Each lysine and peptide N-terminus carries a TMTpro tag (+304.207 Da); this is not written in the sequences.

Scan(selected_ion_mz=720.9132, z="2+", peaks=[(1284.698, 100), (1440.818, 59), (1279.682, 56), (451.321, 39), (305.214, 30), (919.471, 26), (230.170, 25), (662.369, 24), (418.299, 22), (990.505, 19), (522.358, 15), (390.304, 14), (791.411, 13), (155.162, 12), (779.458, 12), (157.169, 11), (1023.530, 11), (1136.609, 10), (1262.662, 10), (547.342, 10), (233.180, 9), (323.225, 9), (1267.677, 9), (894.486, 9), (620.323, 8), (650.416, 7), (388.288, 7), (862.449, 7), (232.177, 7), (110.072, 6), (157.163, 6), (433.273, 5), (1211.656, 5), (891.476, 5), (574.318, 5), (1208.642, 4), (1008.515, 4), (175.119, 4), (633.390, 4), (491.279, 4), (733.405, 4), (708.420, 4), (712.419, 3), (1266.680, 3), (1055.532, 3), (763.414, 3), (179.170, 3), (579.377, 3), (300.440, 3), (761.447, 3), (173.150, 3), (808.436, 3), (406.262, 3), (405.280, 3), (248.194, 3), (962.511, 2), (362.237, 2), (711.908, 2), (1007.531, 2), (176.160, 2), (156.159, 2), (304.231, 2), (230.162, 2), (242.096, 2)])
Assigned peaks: 451.32 y1, 579.38 y2, 708.42 y3, 362.24 b1, 491.28 b2, 620.32 b3, 733.41 b4, 862.45 b5, 990.51 b6, 962.51 a6, 711.91 p-H2O++, 1440.82 p, 305.21 intact tag
Candidate: GEELEQK
P(correct): 90%
PTMs: only the fixed ones
Monoisotopic mass: 1439.8117 Da
Source protein: TP53-binding protein 1 (TP53BP1, Q12888)
Precursor neutral mass: 1439.812 Da
Order taken from the database: none

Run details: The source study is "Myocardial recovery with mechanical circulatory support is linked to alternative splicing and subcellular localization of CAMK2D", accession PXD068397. Origin (species): Homo sapiens. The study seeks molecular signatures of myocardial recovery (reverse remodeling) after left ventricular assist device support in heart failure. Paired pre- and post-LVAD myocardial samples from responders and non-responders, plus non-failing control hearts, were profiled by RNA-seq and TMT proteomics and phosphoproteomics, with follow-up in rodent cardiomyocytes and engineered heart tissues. Peptides were generated by digestion with trypsin. These spectra were measured on Q Exactive HF-X. Fragment m/z values are singly charged equivalents where a charge could be assigned, and as recorded otherwise.